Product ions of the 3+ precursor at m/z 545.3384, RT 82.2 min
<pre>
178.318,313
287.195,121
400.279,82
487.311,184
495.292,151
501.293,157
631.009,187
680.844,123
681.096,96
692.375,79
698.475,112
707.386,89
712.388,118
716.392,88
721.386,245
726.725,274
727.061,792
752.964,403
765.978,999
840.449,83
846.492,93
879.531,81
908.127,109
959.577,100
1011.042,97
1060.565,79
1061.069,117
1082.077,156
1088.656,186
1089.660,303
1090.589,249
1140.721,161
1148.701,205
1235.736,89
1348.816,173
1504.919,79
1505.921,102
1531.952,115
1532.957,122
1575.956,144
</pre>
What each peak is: 287.20 [z(2)], 400.28 [z(3)], 487.31 [z(4)], 495.29 [c(4)], 752.96 [c(14)++], 765.98 [z(14)++], 879.53 [c(8)], 1140.72 [z(11)], 1148.70 [c(11)], 1235.74 [c(12)], 1348.82 [c(13)], 1504.92 [c(14)], 1505.92 [c(14) isotope], 1531.95 [z(14)+H], 1532.96 [z(14)+H isotope]
Best candidate: SKVYTIAVLVGSLRK
Chance of being right: 99%
Modifications: none; Calculated monoisotopic mass: 1632.9927 Da; Precursor mass error: +0.4 ppm; Intensity explained: 41%; Bond coverage: 7 of 14; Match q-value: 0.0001; Residues the ladder does not order: K2-Y4, T5-V8, L9-G11

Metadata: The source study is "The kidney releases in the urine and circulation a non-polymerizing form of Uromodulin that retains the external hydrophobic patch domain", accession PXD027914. Sample conditions: organism: Homo sapiens; method: Orbitrap Fusion Lumos, trypsin digest, EThcD. The digesting enzyme was trypsin. The experiment used EThcD for fragmentation.